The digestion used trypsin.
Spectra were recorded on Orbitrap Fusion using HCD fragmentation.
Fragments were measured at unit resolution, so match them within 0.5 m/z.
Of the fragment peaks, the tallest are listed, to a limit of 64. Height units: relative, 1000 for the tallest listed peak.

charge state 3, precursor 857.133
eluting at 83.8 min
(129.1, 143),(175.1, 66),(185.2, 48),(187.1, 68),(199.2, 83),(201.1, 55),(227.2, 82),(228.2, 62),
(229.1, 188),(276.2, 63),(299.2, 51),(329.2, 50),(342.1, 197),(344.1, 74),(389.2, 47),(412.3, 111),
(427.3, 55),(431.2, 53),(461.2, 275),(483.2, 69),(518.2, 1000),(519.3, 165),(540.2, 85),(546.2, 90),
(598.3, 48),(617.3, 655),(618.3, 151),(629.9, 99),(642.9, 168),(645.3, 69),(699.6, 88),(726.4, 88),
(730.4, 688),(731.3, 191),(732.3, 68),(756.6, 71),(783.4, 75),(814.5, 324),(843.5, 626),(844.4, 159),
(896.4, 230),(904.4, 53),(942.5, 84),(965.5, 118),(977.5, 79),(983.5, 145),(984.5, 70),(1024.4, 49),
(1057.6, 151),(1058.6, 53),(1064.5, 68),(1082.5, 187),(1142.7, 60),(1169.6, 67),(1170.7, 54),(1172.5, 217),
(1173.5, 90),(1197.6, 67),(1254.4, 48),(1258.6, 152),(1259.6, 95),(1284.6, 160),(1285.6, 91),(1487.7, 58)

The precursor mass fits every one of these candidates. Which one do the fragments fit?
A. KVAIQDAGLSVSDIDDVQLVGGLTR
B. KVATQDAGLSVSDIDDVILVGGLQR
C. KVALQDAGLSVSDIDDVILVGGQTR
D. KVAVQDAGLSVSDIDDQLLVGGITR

C

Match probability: 0.99
Fragment matches: [(518.2, "y5"), (730.4, "y7"), (617.3, "y6"), (843.5, "y8"), (814.5, "b16^2+"), (461.2, "y4"), (896.4, "b9"), (1172.5, "y11"), (731.3, "y7 M+1"), (1082.5, "b11"), (642.9, "b13^2+"), (519.3, "y5 M+1"), (1284.6, "b13"), (844.4, "y8 M+1"), (618.3, "y6 M+1"), (1057.6, "y10"), (983.5, "b10"), (965.5, "b10-18"), (412.3, "b4"), (1173.5, "y11 M+1"), (726.4, "b7"), (699.6, "b14^2+"), (540.2, "b5"), (942.5, "y9"), (977.5, "b19^2+"), (783.4, "b8"), (984.5, "b10 M+1"), (1169.6, "b12"), (175.1, "y1"), (276.2, "y2"), (1487.7, "y14"), (1170.7, "b12 M+1"), (1058.6, "y10 M+1"), (299.2, "b3")]